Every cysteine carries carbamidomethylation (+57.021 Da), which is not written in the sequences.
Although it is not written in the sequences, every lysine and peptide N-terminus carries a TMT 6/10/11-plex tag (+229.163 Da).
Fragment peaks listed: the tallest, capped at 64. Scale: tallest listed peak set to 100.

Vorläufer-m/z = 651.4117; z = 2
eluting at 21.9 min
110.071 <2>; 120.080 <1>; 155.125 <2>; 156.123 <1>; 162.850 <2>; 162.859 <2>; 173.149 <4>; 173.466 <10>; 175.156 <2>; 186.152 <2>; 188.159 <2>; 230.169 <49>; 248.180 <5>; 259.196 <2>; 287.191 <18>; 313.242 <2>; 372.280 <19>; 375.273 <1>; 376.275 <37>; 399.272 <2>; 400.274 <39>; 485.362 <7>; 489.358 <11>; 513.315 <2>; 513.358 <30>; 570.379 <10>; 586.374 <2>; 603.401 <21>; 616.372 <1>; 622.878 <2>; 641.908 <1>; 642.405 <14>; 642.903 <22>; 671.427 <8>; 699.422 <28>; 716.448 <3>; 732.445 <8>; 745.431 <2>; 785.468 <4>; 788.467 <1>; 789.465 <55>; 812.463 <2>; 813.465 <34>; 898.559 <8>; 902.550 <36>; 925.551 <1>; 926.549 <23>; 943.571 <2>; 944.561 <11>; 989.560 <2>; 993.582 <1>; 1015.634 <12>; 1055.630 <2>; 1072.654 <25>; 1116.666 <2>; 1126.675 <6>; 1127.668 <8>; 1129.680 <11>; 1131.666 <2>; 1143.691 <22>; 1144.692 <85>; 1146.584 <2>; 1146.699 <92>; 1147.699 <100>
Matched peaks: 230.169 is tag ion; 259.196 is a1; 287.191 is b1; 372.280 is a2; 376.275 is y1; 400.274 is b2; 485.362 is a3; 489.358 is y2; 513.358 is b3; 570.379 is b4; 586.374 is y3-NH3; 603.401 is y3; 642.405 is prec-H2O²⁺; 642.903 is prec-NH3²⁺; 671.427 is a5; 699.422 is b5; 732.445 is y4; 785.468 is a6; 789.465 is y5; 813.465 is b6; 898.559 is a7; 902.550 is y6; 926.549 is b7; 1015.634 is y7
Best hit: GLLGENIK (99%)
PTMs: only the fixed ones
Elemental formula: C53[13C]8H106N12[15N]2O16
Calculated monoisotopic mass: 1300.8120 Da
Mass error: -2.4 ppm
Share of listed intensity explained: 54%
Cleavages seen: 7 of 7
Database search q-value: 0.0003
From protein: NADH dehydrogenase [ubiquinone] 1 alpha subcomplex subunit 13 (CTHT_0049240, G0SB83)
Location: 92-99
Order taken from the database: none

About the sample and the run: organism=Thermochaetoides thermophila. Digestion protease: trypsin. Which instrument and fragmentation? Q Exactive Plus and HCD.